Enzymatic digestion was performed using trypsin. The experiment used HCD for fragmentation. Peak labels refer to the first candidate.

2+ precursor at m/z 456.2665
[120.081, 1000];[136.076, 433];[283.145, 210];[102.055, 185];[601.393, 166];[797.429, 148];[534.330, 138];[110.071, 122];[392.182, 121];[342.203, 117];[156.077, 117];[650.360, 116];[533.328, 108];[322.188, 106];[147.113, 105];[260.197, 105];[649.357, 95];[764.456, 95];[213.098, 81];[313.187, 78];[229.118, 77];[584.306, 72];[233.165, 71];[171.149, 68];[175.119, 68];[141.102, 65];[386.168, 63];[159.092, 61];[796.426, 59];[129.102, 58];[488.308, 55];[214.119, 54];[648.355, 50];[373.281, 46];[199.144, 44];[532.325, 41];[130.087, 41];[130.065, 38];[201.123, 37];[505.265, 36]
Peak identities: {"147.113": "y1 +K", "260.197": "y2 +I", "373.281": "y3 +I", "488.308": "y4 +D", "601.393": "y5 +L", "764.456": "y6 +Y", "129.102": "y1-18", "130.087": "y1-17", "283.145": "a2", "201.123": "internal LD-28", "229.118": "internal LD", "342.203": "internal LDI", "392.182": "internal YLD", "505.265": "internal YLDI", "120.081": "immonium F", "136.076": "immonium Y"}
Suggested sequence: FYLDIIK
Chance of being right: 0.99
Mods: none; Elemental formula: C46H70N8O11; Calculated mass: 910.5164 Da; Precursor mass error: +2.2 ppm; Bond coverage: 6 of 6; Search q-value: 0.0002; Neutral mass: 910.518 Da; Order not fixed by the main ion series: none